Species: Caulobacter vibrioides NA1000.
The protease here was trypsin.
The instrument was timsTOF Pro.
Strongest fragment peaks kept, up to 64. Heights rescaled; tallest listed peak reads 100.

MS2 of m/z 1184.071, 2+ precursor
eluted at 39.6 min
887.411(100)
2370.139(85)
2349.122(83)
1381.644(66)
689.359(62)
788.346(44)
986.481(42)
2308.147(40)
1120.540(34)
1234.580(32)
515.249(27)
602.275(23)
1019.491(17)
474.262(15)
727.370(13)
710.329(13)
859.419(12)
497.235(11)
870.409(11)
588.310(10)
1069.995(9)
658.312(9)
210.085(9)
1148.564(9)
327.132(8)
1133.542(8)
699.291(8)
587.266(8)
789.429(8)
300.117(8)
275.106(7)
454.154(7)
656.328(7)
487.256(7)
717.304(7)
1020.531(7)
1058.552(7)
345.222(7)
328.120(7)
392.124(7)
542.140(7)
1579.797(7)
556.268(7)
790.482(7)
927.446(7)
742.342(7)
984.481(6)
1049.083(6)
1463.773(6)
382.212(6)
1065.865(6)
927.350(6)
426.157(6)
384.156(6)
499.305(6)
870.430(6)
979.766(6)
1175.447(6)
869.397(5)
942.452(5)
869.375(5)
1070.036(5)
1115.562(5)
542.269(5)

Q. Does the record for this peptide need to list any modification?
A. Yes, list carbamidomethylation on C15.

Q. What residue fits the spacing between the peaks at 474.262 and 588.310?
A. The distance between the peaks is 114.048, which fits the residue mass of asparagine (N), 114.043.

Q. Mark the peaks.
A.
* 345.222 = y3 +AVR
* 474.262 = y4 +E
* 588.310 = y5 +N
* 689.359 = y6 +T
* 1019.491 = y9 +C[Carbamidomethyl]AV
* 1120.540 = y10 +T
* 1234.580 = y11 +N
* 1381.644 = y12 +F
* 1579.797 = y14 +VV
* 1148.564 = y22(2+)
* 515.249 = b6
* 602.275 = b7 +S
* 717.304 = b8 +D
* 788.346 = b9 +A
* 887.411 = b10 +V
* 986.481 = b11 +V
* 1133.542 = b12 +F
* 327.132 = b4-H2O
* 384.156 = b5-H2O
* 497.235 = b6-H2O
* 699.291 = b8-H2O
* 869.397 = b10-H2O
* 859.419 = a10

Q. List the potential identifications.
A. ASADGLSDAVVFNTC[Carbamidomethyl]AVTNEAVR (99%)

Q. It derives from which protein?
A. tRNA 2-methylthioadenosine synthase-like protein (CCNA_03798, A0A0H3CEE4), residues 54 to 76.